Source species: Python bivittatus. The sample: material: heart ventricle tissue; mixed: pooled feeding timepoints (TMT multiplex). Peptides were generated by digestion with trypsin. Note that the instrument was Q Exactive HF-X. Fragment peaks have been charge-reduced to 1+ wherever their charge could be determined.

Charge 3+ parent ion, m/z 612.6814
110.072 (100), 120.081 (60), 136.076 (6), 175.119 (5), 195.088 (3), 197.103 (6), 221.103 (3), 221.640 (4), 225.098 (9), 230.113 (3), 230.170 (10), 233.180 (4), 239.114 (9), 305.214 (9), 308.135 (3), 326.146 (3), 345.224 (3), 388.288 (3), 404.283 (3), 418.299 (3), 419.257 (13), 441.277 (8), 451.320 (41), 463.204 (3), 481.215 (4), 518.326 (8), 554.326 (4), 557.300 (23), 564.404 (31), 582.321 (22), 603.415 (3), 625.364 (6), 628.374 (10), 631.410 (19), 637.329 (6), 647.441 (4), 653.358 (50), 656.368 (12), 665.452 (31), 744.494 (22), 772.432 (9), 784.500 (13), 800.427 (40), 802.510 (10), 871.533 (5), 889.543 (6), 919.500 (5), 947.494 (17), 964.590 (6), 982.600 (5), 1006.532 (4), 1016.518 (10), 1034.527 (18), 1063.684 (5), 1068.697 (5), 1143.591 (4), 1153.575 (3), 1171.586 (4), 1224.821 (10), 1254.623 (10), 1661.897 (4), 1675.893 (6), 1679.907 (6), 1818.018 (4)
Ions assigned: y1 (451.32); y2 (564.40); y3 (665.45); y4 (802.51); y5 (889.54); b1 (419.26); b2 (582.32); b3 (653.36); b4 (800.43); b5 (947.49); b6 (1034.53); b7 (1171.59); y3-18 (647.44); y4-18 (784.50); y5-18 (871.53); b6-18 (1016.52); b7-18 (1153.58); b8-18 (1254.62); a2 (554.33); a3 (625.36); a4 (772.43); a5 (919.50); a6 (1006.53); a7 (1143.59); int SH-28 (197.10); int HT-18 (221.10); int SH (225.10); int HT (239.11); int SHT-18 (308.14); int SHT (326.15); immonium H (110.07); immonium F (120.08); immonium Y (136.08); cleaved tag (305.21)
Shortlist: {"[+304.2071]-NYAFFSHTIK[+304.2071]": "very strong"}
Molecular formula: C75[13C]14H132N16[15N]4O21 | Precursor mass error: -0.2 ppm | Matched intensity: 73% | Cleavages seen: 9 of 9 | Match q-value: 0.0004 | Organism: Python bivittatus | Observed mass: 1835.022 Da | Residues whose order the peaks leave open: none